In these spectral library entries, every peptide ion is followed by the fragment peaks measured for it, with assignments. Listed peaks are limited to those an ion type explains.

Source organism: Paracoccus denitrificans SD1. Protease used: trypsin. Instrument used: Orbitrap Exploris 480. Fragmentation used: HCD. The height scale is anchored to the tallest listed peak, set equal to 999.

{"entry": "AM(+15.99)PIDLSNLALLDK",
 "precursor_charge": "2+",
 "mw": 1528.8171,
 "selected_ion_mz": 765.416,
 "mass_to_charge": [129.103,130.087,147.113,155.081,219.080,244.130,262.140,298.210,326.171,375.225,429.216,439.253,488.306,526.288,559.344,647.373,656.379,672.430,733.414,786.475,873.504,986.587,1101.614,1214.698,1311.752],
 "rel": [254,24,101,79,388,27,143,24,389,135,26,119,93,33,128,36,645,85,77,130,258,204,713,154,999],
 "label": ["y1-H2O","y1-NH3","y1","b2-CH4SO","b2","y2-H2O","y2","int LAL","int PID","y3","b4","int PIDL","y4","int PIDLS","y5","y12-H2O++","y12++","y6","precursor-CH4SO++","y7","y8","y9","y10","y11","y12"]}
Conf.: 99%

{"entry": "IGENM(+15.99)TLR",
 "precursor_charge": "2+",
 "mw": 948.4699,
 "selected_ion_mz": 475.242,
 "mass_to_charge": [74.061,84.045,86.097,87.056,102.055,104.053,112.088,143.118,158.092,171.113,175.119,300.159,389.249,466.242,536.289,650.331,772.389,779.364,836.389],
 "rel": [66,65,999,14,99,60,18,124,18,119,174,12,21,25,18,48,148,21,173],
 "label": ["Imm-T","Imm-E-H2O","Imm-L/I","Imm-N","Imm-E","Imm-M","Imm-R-NH3","a2","y1-NH3","b2","y1","b3","y3","precursor-H2O++","y4","y5","y7-CH4SO","y6","y7"]}
Conf.: 99%